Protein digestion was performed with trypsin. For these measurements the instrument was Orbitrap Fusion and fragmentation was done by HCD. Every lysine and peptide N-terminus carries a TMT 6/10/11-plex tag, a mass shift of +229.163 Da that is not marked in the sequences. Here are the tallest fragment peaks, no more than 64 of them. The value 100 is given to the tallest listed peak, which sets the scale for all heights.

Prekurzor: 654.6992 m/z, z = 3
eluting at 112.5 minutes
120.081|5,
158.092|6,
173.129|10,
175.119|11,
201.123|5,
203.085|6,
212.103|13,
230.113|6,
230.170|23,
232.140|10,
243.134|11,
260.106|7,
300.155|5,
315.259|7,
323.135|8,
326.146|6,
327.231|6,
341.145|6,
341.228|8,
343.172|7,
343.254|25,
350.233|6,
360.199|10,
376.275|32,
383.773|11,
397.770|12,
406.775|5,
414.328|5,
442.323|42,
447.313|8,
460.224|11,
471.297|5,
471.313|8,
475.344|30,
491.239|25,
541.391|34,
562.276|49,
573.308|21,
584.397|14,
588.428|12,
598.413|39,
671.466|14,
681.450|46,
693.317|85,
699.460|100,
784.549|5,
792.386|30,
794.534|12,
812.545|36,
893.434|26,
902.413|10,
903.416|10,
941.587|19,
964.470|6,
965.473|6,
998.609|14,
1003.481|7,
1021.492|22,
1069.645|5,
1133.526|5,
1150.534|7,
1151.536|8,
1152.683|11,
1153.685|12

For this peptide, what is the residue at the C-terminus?
Arginine, symbol R.

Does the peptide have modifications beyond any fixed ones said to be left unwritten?
None.

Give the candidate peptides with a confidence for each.
LVVGTLEGATVMAMQGR
Confidence in the match: fairly confident

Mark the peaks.
158.09	y1-NH3
173.13	internal TV-CO
175.12	y1
201.12	internal TV
203.09	internal MA
212.10	internal GAT-H2O
230.11	internal GAT
230.17	tag ion
232.14	y2
243.13	internal LE
260.11	internal MQ
300.16	internal LEG
315.26	a1
343.17	y3-NH3
343.25	b1
360.20	y3
414.33	a2
442.32	b2
491.24	y4
541.39	b3
562.28	y5
598.41	b4
671.47	a5
681.45	b5-H2O
693.32	y6
699.46	b5
784.55	a6
792.39	y7
794.53	b6-H2O
812.55	b6
893.43	y8
941.59	b7
964.47	y9
965.47	y9 13C
998.61	b8
1003.48	y10-H2O
1021.49	y10
1069.65	b9
1150.53	y11
1151.54	y11 13C
1152.68	b10-H2O
1153.69	b10-H2O 13C

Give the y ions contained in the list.
y1, y2, y3, y4, y5, y6, y7, y8, y9, y10 and y11.